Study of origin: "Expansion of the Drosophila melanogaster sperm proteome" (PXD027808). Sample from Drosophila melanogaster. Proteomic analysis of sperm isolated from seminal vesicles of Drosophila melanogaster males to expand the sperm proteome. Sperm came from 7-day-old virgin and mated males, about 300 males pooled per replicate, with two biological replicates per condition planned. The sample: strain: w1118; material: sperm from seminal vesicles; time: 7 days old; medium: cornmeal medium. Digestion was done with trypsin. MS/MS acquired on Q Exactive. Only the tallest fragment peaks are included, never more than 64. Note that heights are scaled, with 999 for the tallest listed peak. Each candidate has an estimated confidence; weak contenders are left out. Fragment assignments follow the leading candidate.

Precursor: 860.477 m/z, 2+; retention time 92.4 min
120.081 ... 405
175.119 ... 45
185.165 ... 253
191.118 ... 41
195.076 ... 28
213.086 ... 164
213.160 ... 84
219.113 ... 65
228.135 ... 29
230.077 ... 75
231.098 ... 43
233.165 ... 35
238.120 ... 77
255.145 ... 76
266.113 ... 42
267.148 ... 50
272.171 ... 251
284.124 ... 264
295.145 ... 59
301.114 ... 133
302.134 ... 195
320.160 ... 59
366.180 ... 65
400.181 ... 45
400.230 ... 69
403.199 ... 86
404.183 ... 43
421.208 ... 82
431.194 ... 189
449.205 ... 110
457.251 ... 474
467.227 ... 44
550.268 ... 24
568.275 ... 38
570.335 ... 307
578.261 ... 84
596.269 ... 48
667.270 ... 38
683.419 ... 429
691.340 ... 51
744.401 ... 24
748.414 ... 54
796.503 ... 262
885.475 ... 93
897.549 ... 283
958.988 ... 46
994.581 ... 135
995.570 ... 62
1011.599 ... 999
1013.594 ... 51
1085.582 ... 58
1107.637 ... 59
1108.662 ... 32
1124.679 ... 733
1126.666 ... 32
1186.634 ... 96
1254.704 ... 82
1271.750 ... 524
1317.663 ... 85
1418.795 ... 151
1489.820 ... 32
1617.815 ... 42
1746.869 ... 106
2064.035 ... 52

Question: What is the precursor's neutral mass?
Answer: 1718.939 Da. Working: subtract the proton mass 1.00728 from the m/z, then multiply by 2.

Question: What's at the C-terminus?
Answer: The residue is arginine (R).

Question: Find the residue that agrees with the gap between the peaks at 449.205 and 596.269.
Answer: gap=147.064; residue=phenylalanine (F); residue mass=147.068

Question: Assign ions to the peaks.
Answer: 175.119 is y1 +R, 272.171 is y2 +P, 400.230 is y3 +Q, 457.251 is y4 +G, 570.335 is y5 +L, 683.419 is y6 +L, 796.503 is y7 +L, 897.549 is y8 +T, 1011.599 is y9 +N, 1124.679 is y10 +I, 1271.750 is y11 +F, 231.098 is b2 +ET, 302.134 is b3 +A, 449.205 is b4 +F, 596.269 is b5 +F, 255.145 is y2-17, 213.086 is b2-18, 284.124 is b3-18, 431.194 is b4-18, 578.261 is b5-18, 691.340 is b6-18, 421.208 is a4, 568.275 is a5, 191.118 is internal AF-28, 219.113 is internal AF, 228.135 is internal IN, 267.148 is internal FF-28, 295.145 is internal FF, 320.160 is internal TAF, 366.180 is internal AFF, 467.227 is internal TAFF, 120.081 is immonium F

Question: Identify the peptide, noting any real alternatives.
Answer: {"ETAFFINTLLLGQPR": "confident"}

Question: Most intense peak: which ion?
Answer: m/z 1011.599 is identified as y9, representing the last 9 residues (NTLLLGQPR), charge 1+.

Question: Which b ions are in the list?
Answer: b2, b3, b4 and b5.

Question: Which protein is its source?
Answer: Dynein heavy chain at 16F (Dhc16F, Q9VWZ3), residues 3752 to 3766.